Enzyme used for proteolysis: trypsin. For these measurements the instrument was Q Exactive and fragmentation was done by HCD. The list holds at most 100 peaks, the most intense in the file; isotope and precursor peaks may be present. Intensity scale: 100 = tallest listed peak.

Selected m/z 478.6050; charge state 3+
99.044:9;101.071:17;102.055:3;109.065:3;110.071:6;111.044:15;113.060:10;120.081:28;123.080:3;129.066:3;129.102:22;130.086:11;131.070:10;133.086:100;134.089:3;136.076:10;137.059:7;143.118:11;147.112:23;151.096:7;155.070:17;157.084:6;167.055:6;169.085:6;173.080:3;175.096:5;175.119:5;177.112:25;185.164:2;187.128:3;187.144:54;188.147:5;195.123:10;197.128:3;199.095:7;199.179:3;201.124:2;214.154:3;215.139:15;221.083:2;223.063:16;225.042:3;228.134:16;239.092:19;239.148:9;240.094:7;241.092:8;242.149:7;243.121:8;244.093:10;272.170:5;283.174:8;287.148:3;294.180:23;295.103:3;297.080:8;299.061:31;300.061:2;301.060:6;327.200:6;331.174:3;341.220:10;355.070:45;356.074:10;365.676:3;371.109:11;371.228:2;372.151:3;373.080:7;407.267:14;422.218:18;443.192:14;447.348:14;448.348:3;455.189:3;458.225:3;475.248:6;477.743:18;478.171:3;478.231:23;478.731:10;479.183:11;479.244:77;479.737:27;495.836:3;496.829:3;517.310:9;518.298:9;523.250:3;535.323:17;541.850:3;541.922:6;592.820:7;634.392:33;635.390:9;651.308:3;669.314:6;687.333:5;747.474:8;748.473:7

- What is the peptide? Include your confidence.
  1) TLQDQTLVQIFK - secure, 99%

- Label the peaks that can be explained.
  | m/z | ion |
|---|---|
| 187.144 | a2 |
| 634.392 | y5 |
| 120.081 | imm. F |
| 147.112 | y1 |
| 294.180 | y2 |
| 129.102 | y1-H2O |
| 101.071 | imm. Q |
| 535.323 | y4 |
| 215.139 | b2 |
| 407.267 | y3 |
| 130.086 | y1-NH3 |
| 341.220 | internal LVQ |
| 517.310 | y4-H2O |
| 518.298 | y4-NH3 |
| 635.390 | y5 13C |
| 747.474 | y6 |
| 748.473 | y6 13C |
| 669.314 | b6-H2O |
| 188.147 | a2 13C |
| 687.333 | b6 |
| 197.128 | b2-H2O |
| 372.151 | internal QDQ |
| 458.225 | b4 |

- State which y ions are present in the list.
  y1, y2, y3, y4, y5 and y6.

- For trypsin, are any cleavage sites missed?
  There are none.

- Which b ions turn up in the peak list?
  b2, b4 and b6.

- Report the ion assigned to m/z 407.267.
  The peak at m/z 407.267 comes from y3, that is, the last 3 residues (IFK), charge 1+.